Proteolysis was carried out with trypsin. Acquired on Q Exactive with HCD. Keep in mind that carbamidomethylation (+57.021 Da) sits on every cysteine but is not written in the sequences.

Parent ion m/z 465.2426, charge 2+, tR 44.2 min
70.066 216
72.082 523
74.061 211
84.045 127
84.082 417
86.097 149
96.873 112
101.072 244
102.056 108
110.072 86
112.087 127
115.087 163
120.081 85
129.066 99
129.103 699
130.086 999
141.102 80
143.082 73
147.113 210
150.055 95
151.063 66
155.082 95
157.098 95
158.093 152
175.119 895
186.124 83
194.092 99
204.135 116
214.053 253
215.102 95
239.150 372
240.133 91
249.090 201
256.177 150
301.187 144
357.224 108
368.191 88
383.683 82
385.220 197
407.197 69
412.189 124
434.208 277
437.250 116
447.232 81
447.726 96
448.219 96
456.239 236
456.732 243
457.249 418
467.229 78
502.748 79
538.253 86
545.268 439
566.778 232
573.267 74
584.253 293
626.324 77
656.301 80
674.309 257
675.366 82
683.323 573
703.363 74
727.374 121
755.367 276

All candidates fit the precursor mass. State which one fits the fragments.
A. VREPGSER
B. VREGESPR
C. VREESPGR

Best fit: A
Counting the matched b and y ions gives 8 for A, 6 for B and 6 for C.

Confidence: 99%
Ion assignments: 70.066 imm(P) | 72.082 imm(V) | 84.045 imm(E-H2O) | 102.056 imm(E) | 112.087 imm(R-NH3) | 158.093 y1-NH3 | 175.119 y1 | 239.150 b2-NH3 | 256.177 b2 | 357.224 a3 | 368.191 b3-NH3 | 385.220 b3 | 407.197 y7-NH3++ | 448.219 y4 | 456.239 parent-H2O++ | 456.732 parent-NH3++ | 545.268 y5 | 626.324 b6 | 656.301 y6-H2O | 674.309 y6 | 727.374 a7 | 755.367 b7